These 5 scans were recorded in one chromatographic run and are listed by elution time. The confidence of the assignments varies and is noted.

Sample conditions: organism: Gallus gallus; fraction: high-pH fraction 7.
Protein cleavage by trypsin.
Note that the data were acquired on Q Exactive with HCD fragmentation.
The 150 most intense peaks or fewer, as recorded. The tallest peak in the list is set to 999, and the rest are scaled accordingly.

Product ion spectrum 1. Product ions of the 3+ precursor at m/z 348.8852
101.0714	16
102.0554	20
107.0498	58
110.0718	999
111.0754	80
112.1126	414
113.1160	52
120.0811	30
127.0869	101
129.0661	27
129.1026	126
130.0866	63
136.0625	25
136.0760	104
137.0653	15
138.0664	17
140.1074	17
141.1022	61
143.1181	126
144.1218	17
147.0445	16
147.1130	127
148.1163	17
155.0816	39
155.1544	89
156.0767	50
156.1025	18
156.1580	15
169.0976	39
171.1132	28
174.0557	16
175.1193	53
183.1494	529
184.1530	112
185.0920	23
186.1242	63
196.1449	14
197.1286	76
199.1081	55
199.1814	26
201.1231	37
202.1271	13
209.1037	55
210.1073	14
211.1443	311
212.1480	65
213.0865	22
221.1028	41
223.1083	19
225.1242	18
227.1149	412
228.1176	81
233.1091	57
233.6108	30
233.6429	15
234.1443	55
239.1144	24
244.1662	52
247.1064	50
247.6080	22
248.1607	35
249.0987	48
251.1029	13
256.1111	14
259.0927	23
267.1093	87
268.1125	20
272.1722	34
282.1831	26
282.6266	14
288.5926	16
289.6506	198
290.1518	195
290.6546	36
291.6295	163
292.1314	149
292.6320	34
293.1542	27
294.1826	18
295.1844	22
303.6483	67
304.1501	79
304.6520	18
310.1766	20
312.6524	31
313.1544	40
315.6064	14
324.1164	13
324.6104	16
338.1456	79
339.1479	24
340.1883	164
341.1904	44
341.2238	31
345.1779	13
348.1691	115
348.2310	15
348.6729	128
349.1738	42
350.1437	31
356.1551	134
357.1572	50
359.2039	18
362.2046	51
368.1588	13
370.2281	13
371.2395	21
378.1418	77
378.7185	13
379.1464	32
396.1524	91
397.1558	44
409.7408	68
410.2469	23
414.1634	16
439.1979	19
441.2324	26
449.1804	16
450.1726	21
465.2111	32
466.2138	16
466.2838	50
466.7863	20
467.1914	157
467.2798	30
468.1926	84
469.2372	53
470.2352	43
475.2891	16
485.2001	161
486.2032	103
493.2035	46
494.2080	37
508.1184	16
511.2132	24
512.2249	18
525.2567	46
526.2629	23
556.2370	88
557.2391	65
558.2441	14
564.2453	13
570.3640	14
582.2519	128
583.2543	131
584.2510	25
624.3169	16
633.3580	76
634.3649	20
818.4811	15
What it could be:
#1 IIK(+57.02)SAINTK (0.40)
#2 other (0.60)
Assignments: y1-H2O at 129.1026; y1-NH3 at 130.0866; y1 at 147.1130; y1 isotope at 148.1163; a2 at 199.1814; y2 at 248.1607; y3-NH3 at 345.1779; y3 at 362.2046; y7++ at 409.7408; y8++ at 466.2838; y8++ isotope at 466.7863; y4 at 475.2891; b5 at 570.3640; y6 at 633.3580; y6 isotope at 634.3649; y7 at 818.4811

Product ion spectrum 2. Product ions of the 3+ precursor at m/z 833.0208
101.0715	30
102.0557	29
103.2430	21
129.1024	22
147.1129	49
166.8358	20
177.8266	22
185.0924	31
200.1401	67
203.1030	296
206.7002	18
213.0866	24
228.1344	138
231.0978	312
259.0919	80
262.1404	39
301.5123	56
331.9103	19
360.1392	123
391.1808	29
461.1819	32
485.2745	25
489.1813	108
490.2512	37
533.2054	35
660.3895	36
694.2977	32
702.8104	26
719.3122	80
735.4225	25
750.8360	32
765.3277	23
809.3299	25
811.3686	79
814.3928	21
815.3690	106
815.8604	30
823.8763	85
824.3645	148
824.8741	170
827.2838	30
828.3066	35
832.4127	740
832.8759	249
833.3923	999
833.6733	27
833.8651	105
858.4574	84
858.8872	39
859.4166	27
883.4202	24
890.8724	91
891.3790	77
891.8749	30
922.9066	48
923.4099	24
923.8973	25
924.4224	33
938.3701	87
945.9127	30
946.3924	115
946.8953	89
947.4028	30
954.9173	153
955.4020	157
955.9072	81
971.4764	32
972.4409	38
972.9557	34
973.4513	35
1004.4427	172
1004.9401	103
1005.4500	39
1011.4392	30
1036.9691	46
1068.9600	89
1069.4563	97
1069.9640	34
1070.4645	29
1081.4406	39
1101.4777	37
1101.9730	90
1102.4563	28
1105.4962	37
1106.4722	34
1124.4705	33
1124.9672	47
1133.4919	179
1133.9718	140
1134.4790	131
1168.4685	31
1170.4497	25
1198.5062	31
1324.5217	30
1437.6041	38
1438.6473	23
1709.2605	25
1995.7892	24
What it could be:
#1 TEEEVQC(+57.02)RPAQTEEGM(+15.99)DVEDK selected as M+1 (0.99)
Modified residues: carbamidomethylation on C7 and oxidation on M16; Protein's organism: Gallus gallus
Assignments: imm Q at 101.0715; imm E at 102.0557; y1-H2O at 129.1024; y1 at 147.1129; internal VQ-CO at 200.1401; a2 at 203.1030; b2-H2O at 213.0866; internal VQ at 228.1344; b2 at 231.0978; internal EE at 259.0919; y2 at 262.1404; b3 at 360.1392; y3 at 391.1808; y8-NH3++ at 461.1819; b4 at 489.1813; y4 at 490.2512; y7 at 809.3299; y15++ at 890.8724; y15++ isotope at 891.3790; y15++ 2nd isotope at 891.8749; y16-CH4SO++ at 922.9066; y16-CH4SO++ isotope at 923.4099; y8 at 938.3701; y16-H2O++ at 945.9127; b16++ at 946.3924; b16++ isotope at 946.8953; b16++ 2nd isotope at 947.4028; y16++ at 954.9173; y17-CH4SO++ at 972.4409; y17++ at 1004.4427; y17++ isotope at 1004.9401; y17++ 2nd isotope at 1005.4500; y18-CH4SO++ at 1036.9691; y18++ at 1068.9600; y18++ isotope at 1069.4563; y18++ 2nd isotope at 1069.9640; y18++ 3rd isotope at 1070.4645; y19-CH4SO++ at 1101.4777; y19-CH4SO++ isotope at 1101.9730; y19-H2O++ at 1124.4705; y19-H2O++ isotope at 1124.9672; y19++ at 1133.4919; y10 at 1168.4685

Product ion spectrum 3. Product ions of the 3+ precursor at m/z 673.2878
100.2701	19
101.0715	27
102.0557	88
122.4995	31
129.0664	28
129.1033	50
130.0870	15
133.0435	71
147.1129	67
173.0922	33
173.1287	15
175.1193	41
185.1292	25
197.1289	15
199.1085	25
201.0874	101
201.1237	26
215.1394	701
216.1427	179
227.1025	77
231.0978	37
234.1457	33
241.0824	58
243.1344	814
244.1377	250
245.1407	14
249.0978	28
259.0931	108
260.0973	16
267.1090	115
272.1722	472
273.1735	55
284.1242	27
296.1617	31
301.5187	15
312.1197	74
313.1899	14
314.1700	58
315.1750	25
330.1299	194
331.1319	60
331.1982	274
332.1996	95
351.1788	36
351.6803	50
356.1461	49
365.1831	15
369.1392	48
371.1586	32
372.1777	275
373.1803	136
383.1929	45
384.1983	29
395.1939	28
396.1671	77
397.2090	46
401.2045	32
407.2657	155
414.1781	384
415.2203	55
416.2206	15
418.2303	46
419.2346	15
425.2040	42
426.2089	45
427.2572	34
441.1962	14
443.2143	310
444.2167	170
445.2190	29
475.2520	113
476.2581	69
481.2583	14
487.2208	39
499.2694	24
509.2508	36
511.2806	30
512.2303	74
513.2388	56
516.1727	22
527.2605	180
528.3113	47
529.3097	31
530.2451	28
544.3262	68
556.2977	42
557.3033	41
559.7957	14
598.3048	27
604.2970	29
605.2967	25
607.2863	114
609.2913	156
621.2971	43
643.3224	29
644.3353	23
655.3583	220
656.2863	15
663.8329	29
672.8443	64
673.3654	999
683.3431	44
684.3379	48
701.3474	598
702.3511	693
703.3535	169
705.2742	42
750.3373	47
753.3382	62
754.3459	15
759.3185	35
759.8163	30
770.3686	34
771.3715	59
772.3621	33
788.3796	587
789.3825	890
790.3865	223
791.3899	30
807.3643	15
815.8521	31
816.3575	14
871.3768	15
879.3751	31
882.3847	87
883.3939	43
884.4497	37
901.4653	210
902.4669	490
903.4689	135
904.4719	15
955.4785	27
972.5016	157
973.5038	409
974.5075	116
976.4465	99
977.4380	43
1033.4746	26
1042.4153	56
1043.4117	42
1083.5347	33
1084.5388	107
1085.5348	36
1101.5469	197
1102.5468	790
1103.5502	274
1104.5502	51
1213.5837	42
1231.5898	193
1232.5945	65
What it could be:
#1 K(+57.02)PEDPEEC(+57.02)PEEAYDPR (0.15)
#2 KPE(+57.02)DPEEC(+57.02)PEEAYDPR (0.15)
#3 KPEDPE(+57.02)EC(+57.02)PEEAYDPR (0.05)
#4 other (0.65)
The doubt is over which residue is modified.
Assignments (first sequence): imm E at 102.0557; imm C(cam) at 133.0435; y1 at 175.1193; y2 at 272.1722; y2 isotope at 273.1735; b3-NH3 at 395.1939; y5 at 621.2971; y6 at 750.3373; b6 at 753.3382; b6 isotope at 754.3459; y7 at 879.3751; b7 at 882.3847; b7 isotope at 883.3939; y8 at 976.4465; b8 at 1042.4153; b8 isotope at 1043.4117

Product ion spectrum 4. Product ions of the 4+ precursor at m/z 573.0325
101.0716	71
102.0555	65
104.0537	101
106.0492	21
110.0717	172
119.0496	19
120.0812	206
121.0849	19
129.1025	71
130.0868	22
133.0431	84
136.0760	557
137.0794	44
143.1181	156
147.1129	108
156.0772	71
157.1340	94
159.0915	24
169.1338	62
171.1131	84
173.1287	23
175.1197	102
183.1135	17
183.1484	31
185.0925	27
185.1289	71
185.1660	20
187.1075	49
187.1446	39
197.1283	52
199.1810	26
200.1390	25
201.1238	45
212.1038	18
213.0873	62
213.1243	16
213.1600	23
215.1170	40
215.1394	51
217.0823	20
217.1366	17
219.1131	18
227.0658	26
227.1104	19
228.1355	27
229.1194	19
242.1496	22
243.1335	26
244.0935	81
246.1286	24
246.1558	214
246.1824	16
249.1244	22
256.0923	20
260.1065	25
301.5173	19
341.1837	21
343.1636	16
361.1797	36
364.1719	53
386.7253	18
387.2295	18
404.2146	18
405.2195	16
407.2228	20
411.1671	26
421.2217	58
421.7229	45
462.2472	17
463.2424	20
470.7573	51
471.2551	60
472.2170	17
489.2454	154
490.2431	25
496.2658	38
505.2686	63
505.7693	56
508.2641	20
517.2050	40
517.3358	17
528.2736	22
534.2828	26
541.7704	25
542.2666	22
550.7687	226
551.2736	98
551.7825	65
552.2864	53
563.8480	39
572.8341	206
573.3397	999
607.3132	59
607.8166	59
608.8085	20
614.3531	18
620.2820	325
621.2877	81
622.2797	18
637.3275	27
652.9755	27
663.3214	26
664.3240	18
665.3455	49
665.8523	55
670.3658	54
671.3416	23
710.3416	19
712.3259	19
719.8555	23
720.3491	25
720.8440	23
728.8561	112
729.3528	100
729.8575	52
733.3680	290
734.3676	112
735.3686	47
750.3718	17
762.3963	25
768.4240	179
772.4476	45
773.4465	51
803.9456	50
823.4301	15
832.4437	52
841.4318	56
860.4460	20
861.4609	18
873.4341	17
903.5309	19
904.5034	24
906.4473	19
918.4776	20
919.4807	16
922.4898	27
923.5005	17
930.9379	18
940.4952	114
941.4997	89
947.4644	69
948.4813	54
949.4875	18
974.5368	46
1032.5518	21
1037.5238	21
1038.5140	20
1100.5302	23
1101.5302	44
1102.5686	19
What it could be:
#1 ELHHPNIVC(+57.02)LQDVLMQDAR selected as M+1 (0.85)
#2 ELHHPNIVC(+57.02)LQ(+0.98)DVLMQDAR (0.05)
The extra dalton could be deamidation or an isotope peak.
Modified residues: carbamidomethylation on C9; Protein's organism: Gallus gallus
Assignments (first sequence): imm Q at 101.0716; a1 at 102.0555; imm M at 104.0537; imm H at 110.0717; imm C(cam) at 133.0431; y1 at 175.1197; a2 at 215.1394; b2 at 243.1335; y2 at 246.1558; internal QDV at 343.1636; y3 at 361.1797; b7++ at 421.2217; b7++ isotope at 421.7229; b8-NH3++ at 462.2472; b8++ at 470.7573; b8++ isotope at 471.2551; y4-NH3 at 472.2170; y4 at 489.2454; internal C(+57.02)LQD at 517.2050; b9-H2O++ at 541.7704; b9++ at 550.7687; b9++ isotope at 551.2736; b10++ at 607.3132; b10++ isotope at 607.8166; y5 at 620.2820; y5 isotope at 621.2877; b11++ at 671.3416; b6-H2O at 710.3416; b12-H2O++ at 719.8555; b12-NH3++ at 720.3491; b12++ at 728.8561; b12++ isotope at 729.3528; b12++ 2nd isotope at 729.8575; y6 at 733.3680; y6 isotope at 734.3676; y6 2nd isotope at 735.3686; b7-H2O at 823.4301; y7 at 832.4437; b7 at 841.4318; b8-H2O at 922.4898; b8-H2O isotope at 923.5005; b8 at 940.4952; b8 isotope at 941.4997; y8 at 947.4644; b9 at 1100.5302; b9 isotope at 1101.5302

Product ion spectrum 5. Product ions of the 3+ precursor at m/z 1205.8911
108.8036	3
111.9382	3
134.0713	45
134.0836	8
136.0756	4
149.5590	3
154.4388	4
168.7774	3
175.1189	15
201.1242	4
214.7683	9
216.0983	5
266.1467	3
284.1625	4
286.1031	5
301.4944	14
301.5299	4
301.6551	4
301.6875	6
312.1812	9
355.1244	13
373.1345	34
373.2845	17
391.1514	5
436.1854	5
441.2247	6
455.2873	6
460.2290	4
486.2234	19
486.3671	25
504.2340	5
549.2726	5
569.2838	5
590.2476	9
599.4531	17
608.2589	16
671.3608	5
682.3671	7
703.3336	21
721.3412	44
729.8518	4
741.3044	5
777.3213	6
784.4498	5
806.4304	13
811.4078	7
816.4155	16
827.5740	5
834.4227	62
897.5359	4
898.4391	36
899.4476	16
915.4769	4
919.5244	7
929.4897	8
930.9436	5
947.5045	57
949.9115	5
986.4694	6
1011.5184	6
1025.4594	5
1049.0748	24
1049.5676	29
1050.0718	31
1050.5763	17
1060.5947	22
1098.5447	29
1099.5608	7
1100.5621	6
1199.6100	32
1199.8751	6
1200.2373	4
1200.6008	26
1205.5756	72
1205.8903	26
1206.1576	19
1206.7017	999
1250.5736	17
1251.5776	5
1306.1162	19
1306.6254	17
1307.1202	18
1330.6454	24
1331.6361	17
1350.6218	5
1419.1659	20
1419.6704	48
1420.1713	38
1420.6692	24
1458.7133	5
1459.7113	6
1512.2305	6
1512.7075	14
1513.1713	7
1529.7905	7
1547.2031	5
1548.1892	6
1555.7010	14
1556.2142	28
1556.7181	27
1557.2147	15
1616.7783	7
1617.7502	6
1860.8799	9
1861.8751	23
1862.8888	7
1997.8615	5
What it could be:
#1 DSTSISGEPEPHSSVLDC(+57.02)VSAQMTSISELQEHR selected as M+2 (0.99)
Modified residues: carbamidomethylation on C18; Protein's organism: Gallus gallus
Assignments: y1 at 175.1189; b3-H2O at 286.1031; y2 at 312.1812; b4-H2O at 373.1345; b4 at 391.1514; y3 at 441.2247; b5-H2O at 486.2234; b5 at 504.2340; y4 at 569.2838; y5 at 682.3671; y12-NH3++ at 721.3412; y12++ at 729.8518; b8 at 777.3213; y6 at 811.4078; y7 at 898.4391; y7 isotope at 899.4476; b18++ at 949.9115; y8 at 1011.5184; y9 at 1098.5447; y10 at 1199.6100; y23++ at 1306.1162; y23++ isotope at 1306.6254; y23++ 2nd isotope at 1307.1202; y11 at 1330.6454; y25++ at 1419.1659; y25++ isotope at 1419.6704; y25++ 2nd isotope at 1420.1713; y25++ 3rd isotope at 1420.6692; y12 at 1458.7133; y12 isotope at 1459.7113; y13-NH3 at 1512.7075; y28-NH3++ at 1547.2031; y28++ at 1555.7010; y28++ isotope at 1556.2142; y28++ 2nd isotope at 1556.7181; y28++ 3rd isotope at 1557.2147; y14 at 1616.7783; b19 at 1997.8615